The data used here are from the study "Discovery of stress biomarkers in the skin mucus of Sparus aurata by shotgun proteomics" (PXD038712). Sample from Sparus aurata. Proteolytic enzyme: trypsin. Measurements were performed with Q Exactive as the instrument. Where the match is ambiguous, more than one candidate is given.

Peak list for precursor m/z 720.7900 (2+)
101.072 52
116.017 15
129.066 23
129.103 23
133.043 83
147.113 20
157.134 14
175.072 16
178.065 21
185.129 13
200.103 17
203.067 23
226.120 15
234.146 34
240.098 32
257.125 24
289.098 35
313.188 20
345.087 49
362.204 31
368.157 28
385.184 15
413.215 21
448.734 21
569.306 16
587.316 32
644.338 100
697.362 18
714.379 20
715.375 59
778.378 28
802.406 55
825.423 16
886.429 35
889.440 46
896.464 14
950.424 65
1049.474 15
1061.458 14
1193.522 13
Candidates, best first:
1) DSC(+57.02)QGDSGGPM(+15.99)VSK (confidence 0.90)
PTMs: carbamidomethylation on C3 and oxidation on M11
Fragment annotation:
101.072 52 imm. Q
116.017 15 unknown
129.066 23 unknown
129.103 23 y1-H2O
133.043 83 imm. C(cam)
147.113 20 y1
157.134 14 unknown
175.072 16 a2
178.065 21 unknown
185.129 13 unknown
200.103 17 unknown
203.067 23 b2
226.120 15 unknown
234.146 34 y2
240.098 32 unknown
257.125 24 unknown
289.098 35 unknown
313.188 20 unknown
345.087 49 b3-H2O
362.204 31 unknown
368.157 28 unknown
385.184 15 unknown
413.215 21 unknown
448.734 21 unknown
569.306 16 unknown
587.316 32 unknown
644.338 100 unknown
697.362 18 unknown
714.379 20 y8-CH4SO
715.375 59 unknown
778.378 28 y8
802.406 55 unknown
825.423 16 unknown
886.429 35 y10-CH4SO
889.440 46 unknown
896.464 14 unknown
950.424 65 y10
1049.474 15 unknown
1061.458 14 y11-NH3
1193.522 13 unknown
Likely interfering peptide: LAQQQQQAAGSC(+57.02)SSAGPQGGTK (3+), giving 185.129 b2; 313.188 b3; 362.204 y4; 569.306 b5; 587.316 y6; 644.338 y7; 697.362 b6; 715.375 y8; 802.406 y9; 825.423 b7; 889.440 y10; 896.464 b8; 1049.474 y11; 1193.522 y13